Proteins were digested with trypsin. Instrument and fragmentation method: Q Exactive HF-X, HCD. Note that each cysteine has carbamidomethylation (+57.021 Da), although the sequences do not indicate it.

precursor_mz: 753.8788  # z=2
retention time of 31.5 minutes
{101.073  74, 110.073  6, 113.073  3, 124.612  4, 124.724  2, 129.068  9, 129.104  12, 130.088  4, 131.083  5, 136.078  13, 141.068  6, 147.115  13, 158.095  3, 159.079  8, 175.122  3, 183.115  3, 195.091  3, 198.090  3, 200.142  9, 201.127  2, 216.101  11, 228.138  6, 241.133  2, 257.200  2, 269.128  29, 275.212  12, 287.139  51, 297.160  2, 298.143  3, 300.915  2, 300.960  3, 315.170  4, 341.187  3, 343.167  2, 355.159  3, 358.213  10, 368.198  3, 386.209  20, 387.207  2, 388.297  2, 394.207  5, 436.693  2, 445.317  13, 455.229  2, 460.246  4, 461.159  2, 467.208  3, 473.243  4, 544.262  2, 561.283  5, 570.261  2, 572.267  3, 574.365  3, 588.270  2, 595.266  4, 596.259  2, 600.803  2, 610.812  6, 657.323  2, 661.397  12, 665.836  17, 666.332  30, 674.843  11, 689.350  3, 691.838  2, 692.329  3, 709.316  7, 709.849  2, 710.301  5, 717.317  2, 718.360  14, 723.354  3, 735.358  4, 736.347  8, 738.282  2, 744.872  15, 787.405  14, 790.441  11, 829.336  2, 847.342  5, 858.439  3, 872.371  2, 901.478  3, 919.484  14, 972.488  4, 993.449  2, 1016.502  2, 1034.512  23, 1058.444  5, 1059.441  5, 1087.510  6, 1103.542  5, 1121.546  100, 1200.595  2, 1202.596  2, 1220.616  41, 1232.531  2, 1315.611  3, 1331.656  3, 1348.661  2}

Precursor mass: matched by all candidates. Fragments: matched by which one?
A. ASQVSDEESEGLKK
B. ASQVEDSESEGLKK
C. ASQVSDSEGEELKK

Best fit: A

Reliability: firm, 99%
Fragment matches: 1121.546 [y10], 101.073 [Q immonium], 287.139 [b3], 1220.616 [y11], 666.332 [y12-NH3++], 269.128 [b3-H2O], 1034.512 [y9], 386.209 [b4], 665.836 [y12-H2O++], 744.872 [precursor-H2O++], 718.360 [y13++], 919.484 [y8], 445.317 [y4], 147.115 [y1], 661.397 [y6], 129.104 [y1-H2O], 275.212 [y2], 790.441 [y7], 216.101 [internal-SQ], 674.843 [y12++], 358.213 [a4], 200.142 [internal-QV-CO], 159.079 [b2], 141.068 [b2-H2O], 610.812 [y11++], 228.138 [internal-QV], 1103.542 [y10-H2O], 561.283 [y10++], 131.083 [a2], 473.243 [b5], 130.088 [y1-NH3], 460.246 [y8++], 315.170 [internal-SQV], 574.365 [y5], 901.478 [y8-H2O], 198.090 [internal-SQ-H2O], 1331.656 [y12-NH3], 368.198 [b4-H2O], 297.160 [internal-SQV-H2O], 455.229 [b5-H2O], 588.270 [b6], 1202.596 [y11-H2O], 388.297 [y3], 570.261 [b6-H2O], 1016.502 [y9-H2O], 461.159 [internal-SDEE], 829.336 [b8-NH3], 387.207 [y7-NH3++], 257.200 [y2-H2O], 709.849 [y13-NH3++], 717.317 [b7]